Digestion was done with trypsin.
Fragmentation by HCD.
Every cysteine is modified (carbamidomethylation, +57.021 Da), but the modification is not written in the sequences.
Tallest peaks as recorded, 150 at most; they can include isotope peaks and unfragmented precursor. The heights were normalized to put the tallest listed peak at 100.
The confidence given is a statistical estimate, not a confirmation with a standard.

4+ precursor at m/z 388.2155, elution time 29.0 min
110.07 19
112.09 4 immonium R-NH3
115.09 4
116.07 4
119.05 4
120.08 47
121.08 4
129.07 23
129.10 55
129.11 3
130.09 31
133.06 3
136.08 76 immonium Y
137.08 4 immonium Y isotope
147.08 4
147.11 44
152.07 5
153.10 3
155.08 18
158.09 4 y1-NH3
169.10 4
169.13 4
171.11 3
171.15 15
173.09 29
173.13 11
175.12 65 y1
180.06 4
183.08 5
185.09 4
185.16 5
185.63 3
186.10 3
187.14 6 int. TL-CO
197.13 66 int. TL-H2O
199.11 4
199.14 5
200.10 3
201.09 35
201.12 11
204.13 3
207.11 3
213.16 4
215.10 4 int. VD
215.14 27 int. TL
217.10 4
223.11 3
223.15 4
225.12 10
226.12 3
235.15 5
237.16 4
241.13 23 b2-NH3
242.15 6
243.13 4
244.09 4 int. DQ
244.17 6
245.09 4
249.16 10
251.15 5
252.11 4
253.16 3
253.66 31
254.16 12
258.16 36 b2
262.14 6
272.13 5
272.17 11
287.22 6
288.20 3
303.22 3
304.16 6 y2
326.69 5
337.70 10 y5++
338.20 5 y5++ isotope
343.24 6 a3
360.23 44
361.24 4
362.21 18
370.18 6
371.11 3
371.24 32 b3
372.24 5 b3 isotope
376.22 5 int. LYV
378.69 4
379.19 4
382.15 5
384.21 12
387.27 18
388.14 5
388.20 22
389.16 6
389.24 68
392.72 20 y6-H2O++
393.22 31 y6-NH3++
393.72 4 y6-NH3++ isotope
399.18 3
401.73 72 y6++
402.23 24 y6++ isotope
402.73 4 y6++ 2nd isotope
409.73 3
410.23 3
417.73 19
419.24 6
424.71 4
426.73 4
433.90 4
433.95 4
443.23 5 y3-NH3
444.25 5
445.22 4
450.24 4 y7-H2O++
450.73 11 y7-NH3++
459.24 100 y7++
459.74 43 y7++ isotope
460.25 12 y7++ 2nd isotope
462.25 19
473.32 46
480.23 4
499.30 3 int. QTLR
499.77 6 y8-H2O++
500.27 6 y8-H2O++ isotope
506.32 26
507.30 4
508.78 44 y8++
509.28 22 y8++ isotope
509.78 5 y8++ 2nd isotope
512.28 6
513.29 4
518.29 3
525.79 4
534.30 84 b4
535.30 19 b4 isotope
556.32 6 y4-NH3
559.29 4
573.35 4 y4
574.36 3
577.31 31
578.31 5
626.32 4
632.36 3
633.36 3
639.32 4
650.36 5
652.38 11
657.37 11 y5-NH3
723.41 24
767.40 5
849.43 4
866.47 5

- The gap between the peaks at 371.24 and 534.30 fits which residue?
  gap=163.06; residue=tyrosine (Y); residue mass=163.06

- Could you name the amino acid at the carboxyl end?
  Arginine, symbol R.

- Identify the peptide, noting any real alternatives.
  TRLYVDQTLRER, probability 99%

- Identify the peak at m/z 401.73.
  m/z 401.73 = y6++; the last 6 residues (QTLRER), charge 2+.